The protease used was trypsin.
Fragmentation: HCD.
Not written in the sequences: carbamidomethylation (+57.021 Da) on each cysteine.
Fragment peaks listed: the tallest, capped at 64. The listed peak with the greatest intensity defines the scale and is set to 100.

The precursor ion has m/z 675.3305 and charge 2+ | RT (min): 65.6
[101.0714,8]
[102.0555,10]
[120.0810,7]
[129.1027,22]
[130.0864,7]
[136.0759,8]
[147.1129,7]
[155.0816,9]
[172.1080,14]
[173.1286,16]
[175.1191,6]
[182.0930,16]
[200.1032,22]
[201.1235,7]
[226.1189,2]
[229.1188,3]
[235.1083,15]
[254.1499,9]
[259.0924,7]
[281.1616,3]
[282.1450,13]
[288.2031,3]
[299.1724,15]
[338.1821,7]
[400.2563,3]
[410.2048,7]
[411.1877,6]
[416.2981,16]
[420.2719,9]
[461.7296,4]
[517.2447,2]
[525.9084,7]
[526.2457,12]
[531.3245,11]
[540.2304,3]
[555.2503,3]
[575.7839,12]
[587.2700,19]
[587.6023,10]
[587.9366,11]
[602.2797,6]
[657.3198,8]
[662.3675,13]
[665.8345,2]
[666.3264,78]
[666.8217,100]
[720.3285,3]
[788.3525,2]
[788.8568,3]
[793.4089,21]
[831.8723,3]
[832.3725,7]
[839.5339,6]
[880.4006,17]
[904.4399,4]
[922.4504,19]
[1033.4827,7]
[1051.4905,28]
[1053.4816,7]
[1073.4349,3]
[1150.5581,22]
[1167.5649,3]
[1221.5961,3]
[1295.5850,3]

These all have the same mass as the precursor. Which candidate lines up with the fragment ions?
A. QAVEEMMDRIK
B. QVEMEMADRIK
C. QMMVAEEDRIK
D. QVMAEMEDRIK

A, sequence QAVEEMMDRIK. The b and y ions that match come to 15 for A, 5 for B, 5 for C and 5 for D.

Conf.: 0.99
Explained peaks: 101.0714 a_1 | 102.0555 E immonium | 129.1027 y_1-18 | 130.0864 y_1-17 | 147.1129 y_1 | 172.1080 a_2 | 182.0930 b_2-18 | 200.1032 b_2 | 201.1235 internal VE-28 | 229.1188 internal VE | 259.0924 internal EE | 281.1616 b_3-18 | 282.1450 b_3-17 | 299.1724 b_3 | 410.2048 b_4-18 | 411.1877 b_4-17 | 416.2981 y_3 | 461.7296 y_7^2 | 517.2447 y_8-18^2 | 526.2457 y_8^2 | 531.3245 y_4 | 540.2304 b_5-17 | 575.7839 y_9^2 | 602.2797 b_10^2 | 662.3675 y_5 | 666.3264 prec-18^2 | 666.8217 prec-17^2 | 793.4089 y_6 | 904.4399 y_7-18 | 922.4504 y_7 | 1033.4827 y_8-18 | 1051.4905 y_8 | 1073.4349 b_9-17 | 1150.5581 y_9 | 1221.5961 y_10